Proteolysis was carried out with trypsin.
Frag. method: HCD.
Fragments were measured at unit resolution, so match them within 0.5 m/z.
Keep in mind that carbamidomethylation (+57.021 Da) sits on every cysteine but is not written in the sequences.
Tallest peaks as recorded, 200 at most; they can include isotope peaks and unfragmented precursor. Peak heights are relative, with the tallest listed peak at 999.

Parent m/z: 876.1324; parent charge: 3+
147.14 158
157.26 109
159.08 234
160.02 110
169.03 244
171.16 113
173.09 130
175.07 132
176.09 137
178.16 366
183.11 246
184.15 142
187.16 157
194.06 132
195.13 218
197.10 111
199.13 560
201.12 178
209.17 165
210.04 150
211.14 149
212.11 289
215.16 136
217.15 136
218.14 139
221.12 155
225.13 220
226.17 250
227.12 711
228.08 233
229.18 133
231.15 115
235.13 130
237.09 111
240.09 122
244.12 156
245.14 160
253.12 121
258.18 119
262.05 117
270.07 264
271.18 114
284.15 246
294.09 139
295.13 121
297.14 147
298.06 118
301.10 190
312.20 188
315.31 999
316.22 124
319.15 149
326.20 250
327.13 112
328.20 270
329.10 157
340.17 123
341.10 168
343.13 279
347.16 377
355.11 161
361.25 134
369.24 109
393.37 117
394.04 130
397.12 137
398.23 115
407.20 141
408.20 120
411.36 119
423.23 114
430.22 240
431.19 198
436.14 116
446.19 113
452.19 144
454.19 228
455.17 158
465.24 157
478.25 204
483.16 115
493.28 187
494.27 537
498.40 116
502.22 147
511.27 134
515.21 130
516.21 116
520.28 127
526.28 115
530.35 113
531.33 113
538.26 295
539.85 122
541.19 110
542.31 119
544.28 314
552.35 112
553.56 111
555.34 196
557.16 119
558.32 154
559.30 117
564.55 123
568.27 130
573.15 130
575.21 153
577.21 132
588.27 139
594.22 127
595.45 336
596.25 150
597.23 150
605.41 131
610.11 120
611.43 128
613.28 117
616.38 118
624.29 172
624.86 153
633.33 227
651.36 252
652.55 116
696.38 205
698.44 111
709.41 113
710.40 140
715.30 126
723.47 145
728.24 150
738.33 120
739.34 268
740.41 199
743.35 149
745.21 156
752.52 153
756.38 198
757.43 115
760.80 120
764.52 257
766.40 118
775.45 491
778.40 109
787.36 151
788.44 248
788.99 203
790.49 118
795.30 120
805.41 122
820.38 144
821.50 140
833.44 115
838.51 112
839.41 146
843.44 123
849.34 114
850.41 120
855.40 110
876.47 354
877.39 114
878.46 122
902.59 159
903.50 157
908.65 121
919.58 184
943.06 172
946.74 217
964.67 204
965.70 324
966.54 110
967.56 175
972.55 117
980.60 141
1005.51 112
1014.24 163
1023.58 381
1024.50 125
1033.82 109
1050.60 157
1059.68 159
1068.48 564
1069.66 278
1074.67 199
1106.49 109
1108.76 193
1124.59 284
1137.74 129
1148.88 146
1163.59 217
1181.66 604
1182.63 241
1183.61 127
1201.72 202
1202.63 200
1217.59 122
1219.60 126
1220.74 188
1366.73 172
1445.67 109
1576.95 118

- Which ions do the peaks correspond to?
  a2: 199.13
b2-H2O or y2-H2O: 209.17
y2: 227.12
y3: 326.20
y4: 397.12
y5: 494.27
b5: 538.26
y6: 595.45
y6 isotope: 596.25
b6-H2O: 633.33
b6: 651.36
b6 isotope: 652.55
b13++: 723.47
b7: 764.52
y14++: 775.45
y8-H2O: 839.41
b17++: 943.06
b9: 964.67
b10-H2O: 1059.68
y10: 1068.48
y10 isotope: 1069.66
y11-H2O: 1163.59
y11: 1181.66
y11 isotope: 1182.63

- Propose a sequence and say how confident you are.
  LLSHSLLVTLACHLPNDFTPAVHA, firm, 99%

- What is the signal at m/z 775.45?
  m/z 775.45, ion y14++, the last 14 residues (ACHLPNDFTPAVHA), charge 2+.

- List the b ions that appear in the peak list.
  b5, b6, b7, b9, b13 and b17.